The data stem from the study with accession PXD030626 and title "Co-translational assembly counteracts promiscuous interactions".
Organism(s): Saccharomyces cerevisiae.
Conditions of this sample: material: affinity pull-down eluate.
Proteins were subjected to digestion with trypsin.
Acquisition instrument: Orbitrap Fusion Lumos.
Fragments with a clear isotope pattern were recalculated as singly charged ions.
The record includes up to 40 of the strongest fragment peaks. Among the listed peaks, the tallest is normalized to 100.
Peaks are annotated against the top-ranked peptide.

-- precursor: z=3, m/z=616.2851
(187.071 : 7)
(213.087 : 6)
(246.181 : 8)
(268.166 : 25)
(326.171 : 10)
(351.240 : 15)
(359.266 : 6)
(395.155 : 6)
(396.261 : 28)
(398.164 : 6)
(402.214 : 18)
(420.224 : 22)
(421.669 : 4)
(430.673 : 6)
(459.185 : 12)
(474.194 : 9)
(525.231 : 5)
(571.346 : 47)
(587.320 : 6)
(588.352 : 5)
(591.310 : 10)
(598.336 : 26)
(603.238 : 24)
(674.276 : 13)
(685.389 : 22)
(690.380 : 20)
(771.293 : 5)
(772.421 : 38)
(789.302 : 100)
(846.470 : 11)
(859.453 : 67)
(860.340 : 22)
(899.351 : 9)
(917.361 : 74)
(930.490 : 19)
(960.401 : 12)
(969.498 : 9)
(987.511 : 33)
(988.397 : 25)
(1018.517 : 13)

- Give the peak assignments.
  y2 +VK 246.181, y3 +I 359.266, y5 +PD 571.346, y6 +N 685.389, y7 +S 772.421, y8 +S 859.453, y9 +A 930.490, y10 +G 987.511, b4 474.194, b5 +E 603.238, b6 +A 674.276, b7 +D 789.302, b7++ 395.155, b8 +A 860.340, b8++ 430.673, b9 +G 917.361, b9++ 459.185, b10 +A 988.397, y10-H2O 969.498, b7-H2O 771.293, b8-H2O++ 421.669, b9-H2O 899.351, a10 960.401, int AD 187.071, int PD 213.087, int PDI 326.171

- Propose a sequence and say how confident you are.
  1) SRDDEADAGASSNPDIVK - 99%

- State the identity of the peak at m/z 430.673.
  m/z 430.673 represents b8++, namely the first 8 residues (SRDDEADA), charge 2+.

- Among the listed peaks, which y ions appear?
  y2, y3, y5, y6, y7, y8, y9 and y10.